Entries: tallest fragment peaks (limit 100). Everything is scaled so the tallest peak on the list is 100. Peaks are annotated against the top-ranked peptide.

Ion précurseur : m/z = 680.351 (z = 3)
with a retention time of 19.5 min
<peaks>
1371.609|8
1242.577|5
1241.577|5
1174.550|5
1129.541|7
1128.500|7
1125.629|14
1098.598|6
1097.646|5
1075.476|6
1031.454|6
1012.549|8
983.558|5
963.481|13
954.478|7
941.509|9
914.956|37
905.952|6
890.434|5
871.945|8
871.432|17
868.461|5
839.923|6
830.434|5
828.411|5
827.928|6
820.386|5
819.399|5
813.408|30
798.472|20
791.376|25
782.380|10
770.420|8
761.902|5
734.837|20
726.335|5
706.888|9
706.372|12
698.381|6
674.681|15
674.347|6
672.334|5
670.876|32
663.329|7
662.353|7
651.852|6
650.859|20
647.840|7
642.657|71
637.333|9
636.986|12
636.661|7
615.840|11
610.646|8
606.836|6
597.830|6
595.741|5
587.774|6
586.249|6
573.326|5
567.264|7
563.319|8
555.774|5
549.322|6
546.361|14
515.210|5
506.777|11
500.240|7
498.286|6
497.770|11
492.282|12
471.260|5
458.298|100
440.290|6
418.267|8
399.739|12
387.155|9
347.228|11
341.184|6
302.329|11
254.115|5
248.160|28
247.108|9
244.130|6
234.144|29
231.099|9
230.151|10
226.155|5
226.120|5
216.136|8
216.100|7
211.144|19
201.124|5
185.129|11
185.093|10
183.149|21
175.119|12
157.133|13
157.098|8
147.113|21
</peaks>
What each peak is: y1 +K = 147.11, y2 +T = 248.16, y4 +PL = 458.30, y5 +D = 573.33, y7 +PK = 798.47, y7 2+ = 399.74, y9 +AN = 983.56, y9 2+ = 492.28, y10 +D = 1098.60, y14 2+ = 706.37, y15 2+ +Q = 770.42, y16 2+ +D = 827.93, y17 2+ +S = 871.43, y18 2+ +S = 914.96, y19 2+ +P = 963.48, y19 3+ = 642.66, b2 +LP = 211.14, b5 +SSD = 500.24, b13 = 1241.58, b16 2+ +PKD = 791.38, y2-H2O = 230.15, y4-H2O = 440.29, y13-NH3 2+ = 662.35, y15-NH3 2+ = 761.90, y16-NH3 2+ = 819.40, y18-H2O 2+ = 905.95, y19-H2O 2+ = 954.48, b16-H2O 2+ = 782.38, a2 = 183.15, parent-H2O 3+ = 674.35, parent-NH3 3+ = 674.68, internal PS-CO = 157.10, internal PS = 185.09, internal KD-CO = 216.14, internal PK = 226.16, internal KD = 244.13, internal PKD = 341.18, internal PSSD = 387.16, internal PSSDQ = 515.21, internal PSSDQA = 586.25, b13 M+1 = 1242.58
What it could be:
  LPSSDQAGGKDANPKDPLTK | 0.99
Intensity explained: 52%
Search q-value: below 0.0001
Probable co-eluting peptide: LIRDEADKALSK (2+, m/z 679.89): y2 = 234.14, y3 = 347.23, y4 = 418.27, y5 = 546.36, b6 = 698.38, b7 = 813.41, b8 = 941.51, b9 = 1012.55, b10 = 1125.63

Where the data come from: The sample comes from Giardia duodenalis assemblage B. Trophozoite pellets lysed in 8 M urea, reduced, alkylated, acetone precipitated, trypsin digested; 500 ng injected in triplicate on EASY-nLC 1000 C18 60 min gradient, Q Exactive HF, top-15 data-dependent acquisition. Sample conditions: strain: WBC6; material: trophozoites; genotype: wild type (untransfected); medium: modified TYI-S-33. Enzymatic digestion was performed using trypsin. Setup: Q Exactive HF, HCD.